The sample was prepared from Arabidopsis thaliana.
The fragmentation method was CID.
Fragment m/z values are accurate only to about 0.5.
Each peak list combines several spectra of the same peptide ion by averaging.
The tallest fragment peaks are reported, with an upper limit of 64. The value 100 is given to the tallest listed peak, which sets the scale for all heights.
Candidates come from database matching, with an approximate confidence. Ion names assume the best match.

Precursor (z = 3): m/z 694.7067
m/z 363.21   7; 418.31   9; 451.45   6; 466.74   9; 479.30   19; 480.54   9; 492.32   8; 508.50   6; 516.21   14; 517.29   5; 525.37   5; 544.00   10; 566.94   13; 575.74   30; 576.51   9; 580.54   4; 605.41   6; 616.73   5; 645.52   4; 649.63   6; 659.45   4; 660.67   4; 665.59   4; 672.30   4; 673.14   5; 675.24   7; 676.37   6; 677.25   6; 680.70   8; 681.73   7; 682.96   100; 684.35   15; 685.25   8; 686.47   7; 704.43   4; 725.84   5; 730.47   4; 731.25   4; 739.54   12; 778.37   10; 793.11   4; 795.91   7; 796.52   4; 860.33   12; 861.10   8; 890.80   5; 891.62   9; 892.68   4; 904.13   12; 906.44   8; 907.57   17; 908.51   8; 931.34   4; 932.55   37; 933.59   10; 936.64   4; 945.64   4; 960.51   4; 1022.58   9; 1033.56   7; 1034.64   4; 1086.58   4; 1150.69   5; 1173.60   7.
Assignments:
- y3+ +STR, 363.21
- y4+ +E, 492.32
- y5+ +L, 605.41
- y6+ +V, 704.43
- y8+ +PM, 932.55
- y8++, 466.74
- y9+ +T, 1033.56
- b1+ +[iTRAQ8plex]-I, 418.31
- b5+, 778.37
- b6+ +L, 891.62
- b8++ +SA, 525.37
- b9+ +T, 1150.69
- b9++, 575.74
- b12++ +PMV, 739.54
- b14++ +LE, 860.33
- b15++ +S, 904.13
- y10-H2O+, 1086.58
- y10-H2O++, 544.00
- y11-H2O+, 1173.60
- b9-H2O++, 566.94
- b12-H2O++, 730.47
- b6+ M+1, 892.68
- y8+ M+1, 933.59
- y9+ M+1, 1034.64
Putative peptide: [iTRAQ8plex]-ISESGLSATPMVLESTR
Confidence: 0.99
Alternatives: nothing close
Formula: C81[13C]7H152N23[15N]O31S; Calculated monoisotopic mass: 2081.0981 Da; Share of listed intensity explained: 39%; Cleavages seen: 10 of 16; Species: Arabidopsis thaliana